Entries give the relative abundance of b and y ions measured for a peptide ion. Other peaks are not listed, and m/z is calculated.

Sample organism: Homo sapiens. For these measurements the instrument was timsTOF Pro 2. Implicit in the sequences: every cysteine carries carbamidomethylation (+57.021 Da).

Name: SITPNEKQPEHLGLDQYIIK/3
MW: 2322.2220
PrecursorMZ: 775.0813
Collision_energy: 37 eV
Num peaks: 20
260.197 65 y2
302.171 45 b3
373.281 40 y3
531.813 64 y9++
631.312 29 b11++
642.309 49 b6
664.403 26 y5
687.854 44 b12++
713.390 44 y12++
779.430 27 y6
830.420 30 b15++
841.467 44 y14++
894.450 32 b16++
898.463 42 b8
949.535 48 y8
975.981 10 b17++
1011.536 100 y17++
1062.060 92 y18++
1062.619 31 y9
1124.558 19 b10

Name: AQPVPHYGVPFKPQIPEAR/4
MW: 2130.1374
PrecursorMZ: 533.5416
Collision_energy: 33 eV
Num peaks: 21
246.156 21 y2
375.199 8 y3
405.727 24 y7++
469.775 42 y8++
472.251 44 y4
493.277 13 b5
585.336 22 y5
591.835 29 y10++
641.369 24 y11++
669.880 29 y12++
713.394 34 y6
751.412 30 y13++
793.399 15 b7
810.447 100 y7
819.941 31 y14++
868.468 23 y15++
938.542 24 y8
966.528 24 y17++
1085.610 17 y9
1182.663 14 y10
1338.753 25 y12

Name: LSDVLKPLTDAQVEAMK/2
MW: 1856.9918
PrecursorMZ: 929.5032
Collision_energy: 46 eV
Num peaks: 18
278.153 56 y2
316.150 48 b3
349.190 58 y3
415.219 25 b4
478.233 57 y4
528.303 95 b5
577.301 58 y5
656.398 42 b6
753.451 42 b7
776.397 61 y7
866.535 61 b8
891.424 46 y8
992.472 23 y9
1082.609 53 b10
1153.646 19 b11
1202.609 100 y11
1281.705 34 b12
1330.703 45 y12

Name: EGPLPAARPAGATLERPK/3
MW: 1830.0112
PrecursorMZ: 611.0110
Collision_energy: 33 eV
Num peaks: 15
284.124 32 b3
397.208 16 b4
407.743 20 y7++
445.248 2 b9++
520.298 24 y10++
598.349 27 y11++
633.867 28 y12++
669.386 22 y13++
717.912 100 y14++
743.441 13 y6
774.454 25 y15++
871.500 19 y8
1039.589 13 y10
1302.716 2 b14
1431.759 2 b15

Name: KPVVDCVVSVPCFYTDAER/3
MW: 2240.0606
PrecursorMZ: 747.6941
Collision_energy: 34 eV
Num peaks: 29
325.223 6 b3
375.199 4 y3
399.713 9 b7++
424.292 10 b4
449.247 1 b8++
451.206 10 y7++
490.226 9 y4
492.763 15 b9++
531.221 8 y8++
539.319 6 b5
542.297 7 b10++
579.748 100 y9++
591.273 11 y5
629.282 15 y10++
670.839 7 b12++
699.349 21 b6
722.332 4 y12++
754.337 12 y6
798.418 30 b7
897.486 11 b8
901.405 5 y7
909.395 5 y15++
969.460 6 b17++
984.518 17 b9
1061.436 12 y8
1083.587 25 b10
1158.488 42 y9
1340.670 8 b12
1344.589 6 y11

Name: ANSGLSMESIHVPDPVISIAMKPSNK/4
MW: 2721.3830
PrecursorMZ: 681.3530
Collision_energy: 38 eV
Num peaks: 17
273.119 85 b3
348.188 47 y3
443.225 45 b5
445.241 60 y4
544.810 100 y10++
564.261 81 b11++
573.336 71 y5
642.871 49 y12++
661.297 69 b7
704.376 53 y6
748.911 55 y14++
768.362 53 b15++
775.413 68 y7
888.497 64 y8
975.529 48 y9
1088.613 20 y10
1399.761 17 y13